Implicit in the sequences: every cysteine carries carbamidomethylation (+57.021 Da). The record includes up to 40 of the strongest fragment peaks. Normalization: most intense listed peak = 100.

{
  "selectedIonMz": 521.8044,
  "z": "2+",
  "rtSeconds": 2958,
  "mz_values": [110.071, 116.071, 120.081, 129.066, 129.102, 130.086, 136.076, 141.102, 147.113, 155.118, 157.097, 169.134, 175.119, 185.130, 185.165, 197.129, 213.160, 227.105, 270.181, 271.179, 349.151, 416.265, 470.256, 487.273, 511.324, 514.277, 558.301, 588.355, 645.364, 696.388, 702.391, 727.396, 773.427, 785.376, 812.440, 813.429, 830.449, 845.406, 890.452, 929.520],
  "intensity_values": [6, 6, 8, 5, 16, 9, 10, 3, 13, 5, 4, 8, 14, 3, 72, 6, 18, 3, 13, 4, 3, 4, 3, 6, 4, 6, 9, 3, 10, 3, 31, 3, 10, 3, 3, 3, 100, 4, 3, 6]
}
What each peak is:
  175.12 y1+
  416.27 y4+
  645.36 y7+
  702.39 y8+
  773.43 y9+
  830.45 y10+
  929.52 y11+
  213.16 b2+
  270.18 b3+
  271.18 y2-NH3+
  812.44 y10-H2O+
  813.43 y10-NH3+
  185.17 a2+
  129.07 internal-GA
  129.10 internal-VG-CO
  157.10 internal-VG
Peptide call: LVGAGGTAAGLR
Match probability: 99%
Also possible: none
Error: +1.1 ppm; Cleavages seen: 7 of 11; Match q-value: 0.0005; From protein: Vitellogenin domain-containing protein (A0A8R2R577); Precursor neutral mass: 1041.594 Da; Order not fixed by the main ion series: G6-A8, A9-L11

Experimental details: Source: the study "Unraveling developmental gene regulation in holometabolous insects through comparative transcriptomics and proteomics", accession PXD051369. Taxon: Bombyx mori. Sample details: material: whole animal; time: egg, freshly laid (white); stage: egg. The digestion used trypsin. Which instrument and fragmentation? Orbitrap Exploris 480 and HCD.